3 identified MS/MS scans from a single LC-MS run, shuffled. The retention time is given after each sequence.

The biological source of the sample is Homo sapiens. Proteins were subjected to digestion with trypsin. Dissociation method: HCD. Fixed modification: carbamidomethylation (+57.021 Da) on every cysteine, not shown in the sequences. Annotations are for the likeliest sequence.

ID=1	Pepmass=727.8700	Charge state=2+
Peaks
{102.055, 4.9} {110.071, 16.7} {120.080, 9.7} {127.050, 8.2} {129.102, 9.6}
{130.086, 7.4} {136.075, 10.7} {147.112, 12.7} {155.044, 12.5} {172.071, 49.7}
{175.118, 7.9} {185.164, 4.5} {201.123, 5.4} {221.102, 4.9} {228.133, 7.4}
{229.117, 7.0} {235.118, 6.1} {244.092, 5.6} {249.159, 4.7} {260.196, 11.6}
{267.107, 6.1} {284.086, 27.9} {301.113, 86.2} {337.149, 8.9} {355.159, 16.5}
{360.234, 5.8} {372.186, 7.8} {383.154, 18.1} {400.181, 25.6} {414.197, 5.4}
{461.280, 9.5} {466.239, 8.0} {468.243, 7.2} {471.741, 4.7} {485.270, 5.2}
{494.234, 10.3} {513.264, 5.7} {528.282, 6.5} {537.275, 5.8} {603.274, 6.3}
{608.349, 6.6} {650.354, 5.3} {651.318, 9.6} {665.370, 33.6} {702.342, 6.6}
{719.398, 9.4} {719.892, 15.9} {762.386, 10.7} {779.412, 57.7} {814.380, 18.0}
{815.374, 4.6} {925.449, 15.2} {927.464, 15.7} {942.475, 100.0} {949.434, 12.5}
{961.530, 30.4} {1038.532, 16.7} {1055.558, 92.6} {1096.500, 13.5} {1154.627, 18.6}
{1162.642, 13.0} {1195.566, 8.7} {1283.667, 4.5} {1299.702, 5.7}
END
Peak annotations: 147.112 -> y1 +K; 360.234 -> y3 +GR; 461.280 -> y4 +T; 608.349 -> y5 +F; 665.370 -> y6 +G; 779.412 -> y7 +N; 942.475 -> y8 +Y; 471.741 -> y8(2+); 1055.558 -> y9 +L; 528.282 -> y9(2+); 1154.627 -> y10 +V; 1283.667 -> y11 +E; 172.071 -> b2 +GN; 301.113 -> b3 +E; 400.181 -> b4 +V; 513.264 -> b5 +L; 129.102 -> y1-H2O; 130.086 -> y1-NH3; 762.386 -> y7-NH3; 925.449 -> y8-NH3; 1038.532 -> y9-NH3; 155.044 -> b2-NH3; 284.086 -> b3-NH3; 383.154 -> b4-NH3; 372.186 -> a4; 485.270 -> a5; 201.123 -> internal-EV-CO; 229.117 -> internal-EV; 244.092 -> internal-NE; 102.055 -> immonium E; 120.080 -> immonium F; 136.075 -> immonium Y
Best match: GNEVLYNGFTGRK
Match confidence: 0.99
RT: 29.3 min

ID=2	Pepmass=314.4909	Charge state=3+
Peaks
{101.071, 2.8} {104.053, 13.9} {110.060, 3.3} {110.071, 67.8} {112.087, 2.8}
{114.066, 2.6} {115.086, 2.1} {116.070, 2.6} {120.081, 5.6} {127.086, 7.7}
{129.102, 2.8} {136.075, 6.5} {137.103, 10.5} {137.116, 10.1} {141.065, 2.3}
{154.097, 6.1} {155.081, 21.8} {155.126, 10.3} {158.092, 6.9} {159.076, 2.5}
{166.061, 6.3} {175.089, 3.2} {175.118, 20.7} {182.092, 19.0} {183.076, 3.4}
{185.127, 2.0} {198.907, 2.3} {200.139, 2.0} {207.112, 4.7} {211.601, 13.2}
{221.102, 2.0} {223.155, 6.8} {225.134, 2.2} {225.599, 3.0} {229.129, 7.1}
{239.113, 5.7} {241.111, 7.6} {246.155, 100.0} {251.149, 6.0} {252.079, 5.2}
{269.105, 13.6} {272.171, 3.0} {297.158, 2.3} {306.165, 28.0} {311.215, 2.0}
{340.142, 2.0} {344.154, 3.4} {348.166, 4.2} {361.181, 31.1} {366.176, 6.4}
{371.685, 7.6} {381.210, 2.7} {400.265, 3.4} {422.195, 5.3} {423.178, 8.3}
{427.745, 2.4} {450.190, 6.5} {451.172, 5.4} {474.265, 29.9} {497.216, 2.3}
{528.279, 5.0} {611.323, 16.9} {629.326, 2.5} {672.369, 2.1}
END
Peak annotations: 175.118 -> y1 +R; 246.155 -> y2 +A; 361.181 -> y3 +D; 474.265 -> y4 +L; 611.323 -> y5 +H; 306.165 -> y5(2+); 371.685 -> y6(2+) +M; 158.092 -> y1-NH3; 229.129 -> y2-NH3; 344.154 -> y3-NH3; 297.158 -> y5-H2O(2+); 182.092 -> b2-H2O; 183.076 -> b2-NH3; 450.190 -> b4-H2O; 451.172 -> b4-NH3; 225.599 -> b4-H2O(2+); 340.142 -> b6-NH3(2+); 101.071 -> a1; 223.155 -> internal-HL-CO; 241.111 -> internal-MH-CO; 251.149 -> internal-HL; 269.105 -> internal-MH; 366.176 -> internal-HLD; 497.216 -> internal-MHLD; 104.053 -> immonium M; 110.071 -> immonium H; 112.087 -> immonium R-NH3
Best match: QAMHLDAR
Match confidence: 0.99
RT: 10.3 min

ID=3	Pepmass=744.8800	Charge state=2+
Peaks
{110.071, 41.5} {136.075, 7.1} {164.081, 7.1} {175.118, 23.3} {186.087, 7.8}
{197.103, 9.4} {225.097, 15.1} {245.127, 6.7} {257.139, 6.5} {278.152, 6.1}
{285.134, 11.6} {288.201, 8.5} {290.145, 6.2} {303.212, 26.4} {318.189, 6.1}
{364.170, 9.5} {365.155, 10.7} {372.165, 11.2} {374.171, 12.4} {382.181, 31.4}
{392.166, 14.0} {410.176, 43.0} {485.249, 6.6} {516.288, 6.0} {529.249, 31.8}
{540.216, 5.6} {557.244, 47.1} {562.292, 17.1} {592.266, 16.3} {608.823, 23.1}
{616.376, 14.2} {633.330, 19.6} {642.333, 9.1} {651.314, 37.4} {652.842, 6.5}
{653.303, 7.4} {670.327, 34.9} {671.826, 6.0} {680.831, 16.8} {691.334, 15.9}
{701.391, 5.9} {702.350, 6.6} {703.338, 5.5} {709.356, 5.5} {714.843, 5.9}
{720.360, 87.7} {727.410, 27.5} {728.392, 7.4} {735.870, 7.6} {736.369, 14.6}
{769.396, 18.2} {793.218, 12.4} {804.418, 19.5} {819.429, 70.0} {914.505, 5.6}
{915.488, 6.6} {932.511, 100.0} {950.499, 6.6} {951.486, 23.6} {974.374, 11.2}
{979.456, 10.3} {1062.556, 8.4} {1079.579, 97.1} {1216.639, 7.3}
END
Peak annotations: 303.212 -> y2 +RK; 562.292 -> y5 +GSD; 633.330 -> y6 +A; 720.360 -> y7 +S; 819.429 -> y8 +V; 932.511 -> y9 +L; 1079.579 -> y10 +F; 1216.639 -> y11 +H; 608.823 -> y11(2+); 709.356 -> y13(2+) +NS; 186.087 -> b2 +AN; 410.176 -> b4 +SH; 557.244 -> b5 +F; 670.327 -> b6 +L; 769.396 -> b7 +V; 671.826 -> b13(2+); 702.350 -> y7-H2O; 703.338 -> y7-NH3; 914.505 -> y9-H2O; 915.488 -> y9-NH3; 1062.556 -> y10-NH3; 392.166 -> b4-H2O; 540.216 -> b5-NH3; 653.303 -> b6-NH3; 382.181 -> a4; 529.249 -> a5; 642.333 -> a6; 735.870 -> precursor-H2O(2+); 736.369 -> precursor-NH3(2+); 197.103 -> internal-SH-CO; 225.097 -> internal-SH; 257.139 -> internal-HF-CO; 285.134 -> internal-HF; 372.165 -> internal-SHF; 485.249 -> internal-SHFL; 110.071 -> immonium H
Best match: ANSHFLVSAGSDRK
Match confidence: 0.99
RT: 13.4 min